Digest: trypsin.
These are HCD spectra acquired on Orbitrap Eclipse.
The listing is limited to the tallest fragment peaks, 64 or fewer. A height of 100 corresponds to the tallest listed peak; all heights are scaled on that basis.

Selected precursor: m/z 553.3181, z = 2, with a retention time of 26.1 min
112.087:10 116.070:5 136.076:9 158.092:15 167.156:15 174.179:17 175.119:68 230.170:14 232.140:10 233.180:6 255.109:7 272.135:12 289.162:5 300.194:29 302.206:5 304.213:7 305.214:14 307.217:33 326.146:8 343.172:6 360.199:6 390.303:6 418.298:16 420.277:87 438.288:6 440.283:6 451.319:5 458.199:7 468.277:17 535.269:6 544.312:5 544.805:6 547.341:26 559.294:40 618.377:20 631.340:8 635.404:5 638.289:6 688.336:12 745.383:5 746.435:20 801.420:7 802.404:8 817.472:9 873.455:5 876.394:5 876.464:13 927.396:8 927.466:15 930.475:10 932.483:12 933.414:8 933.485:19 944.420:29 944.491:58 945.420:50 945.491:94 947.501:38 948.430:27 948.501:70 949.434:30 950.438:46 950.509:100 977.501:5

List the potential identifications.
[TMTpro]-LEAQANR [0.99]

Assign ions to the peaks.
  175.119 y1
  559.294 y5
  547.341 b2
  746.435 b4
  618.377 b3
  418.298 b1
  158.092 y1-NH3
  305.214 whole tag
  688.336 y6
  272.135 y2-NH3
  112.087 Imm-R-NH3
  817.472 b5
  544.805 precursor-NH3(2+)
  360.199 y3
  390.303 a1
  343.172 y3-NH3
  544.312 precursor-H2O(2+)
  289.162 y2

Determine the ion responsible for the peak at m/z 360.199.
For m/z 360.199, the assignment is y3: the last 3 residues (ANR), charge 1+.

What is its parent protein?
Mitochondrial potassium channel (Ccdc51, Q3URS9), residues 373 to 379.

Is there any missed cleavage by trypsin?
None present.

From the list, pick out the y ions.
y1, y2, y3, y5 and y6.